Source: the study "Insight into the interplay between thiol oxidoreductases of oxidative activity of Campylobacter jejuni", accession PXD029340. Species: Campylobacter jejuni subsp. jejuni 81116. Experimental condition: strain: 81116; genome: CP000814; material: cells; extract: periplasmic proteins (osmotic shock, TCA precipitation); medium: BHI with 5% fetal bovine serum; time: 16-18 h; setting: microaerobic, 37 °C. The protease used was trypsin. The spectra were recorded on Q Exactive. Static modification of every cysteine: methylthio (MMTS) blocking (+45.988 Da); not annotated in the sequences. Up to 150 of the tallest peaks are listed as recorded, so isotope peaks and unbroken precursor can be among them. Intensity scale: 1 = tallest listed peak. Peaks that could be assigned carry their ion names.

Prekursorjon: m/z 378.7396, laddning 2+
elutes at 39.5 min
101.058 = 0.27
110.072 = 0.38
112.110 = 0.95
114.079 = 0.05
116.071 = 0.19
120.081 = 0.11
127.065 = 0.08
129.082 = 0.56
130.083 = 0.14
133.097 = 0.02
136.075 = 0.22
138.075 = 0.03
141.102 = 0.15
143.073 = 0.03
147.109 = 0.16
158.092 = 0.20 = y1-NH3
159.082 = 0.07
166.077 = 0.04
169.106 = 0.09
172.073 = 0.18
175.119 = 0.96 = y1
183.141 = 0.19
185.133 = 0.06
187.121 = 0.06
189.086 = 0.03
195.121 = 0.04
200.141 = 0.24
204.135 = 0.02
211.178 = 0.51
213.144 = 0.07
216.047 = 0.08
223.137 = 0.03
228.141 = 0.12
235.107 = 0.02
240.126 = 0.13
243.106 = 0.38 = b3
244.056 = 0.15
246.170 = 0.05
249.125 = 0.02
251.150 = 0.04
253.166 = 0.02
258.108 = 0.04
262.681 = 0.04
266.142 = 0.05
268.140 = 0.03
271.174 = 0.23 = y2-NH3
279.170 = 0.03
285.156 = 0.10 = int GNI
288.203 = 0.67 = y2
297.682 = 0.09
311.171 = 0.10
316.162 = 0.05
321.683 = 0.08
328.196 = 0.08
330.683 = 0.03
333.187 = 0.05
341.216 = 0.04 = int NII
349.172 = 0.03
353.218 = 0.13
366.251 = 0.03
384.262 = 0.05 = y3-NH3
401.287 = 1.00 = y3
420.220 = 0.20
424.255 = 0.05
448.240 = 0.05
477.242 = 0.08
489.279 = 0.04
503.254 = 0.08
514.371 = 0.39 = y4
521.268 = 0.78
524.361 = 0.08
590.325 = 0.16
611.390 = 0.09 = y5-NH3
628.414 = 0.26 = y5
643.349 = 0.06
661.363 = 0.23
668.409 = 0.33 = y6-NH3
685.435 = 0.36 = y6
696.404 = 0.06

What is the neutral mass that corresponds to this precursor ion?
The neutral mass is 755.465 Da, from (m/z − 1.00728) × 2.

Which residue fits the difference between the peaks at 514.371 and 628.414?
A residue mass of 114.043, that of asparagine (N), matches the observed gap of 114.043.

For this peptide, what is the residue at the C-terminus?
R = arginine.

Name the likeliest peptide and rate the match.
AGNIIIR - confident

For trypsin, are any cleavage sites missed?
Missed sites: 0.

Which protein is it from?
Large ribosomal subunit protein bL27 (rpmA, A8FJQ0), residues 33 to 39.

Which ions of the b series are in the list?
b3.

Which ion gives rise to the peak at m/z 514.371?
The peak at m/z 514.371 belongs to y4, i.e. the last 4 residues (IIIR), charge 1+.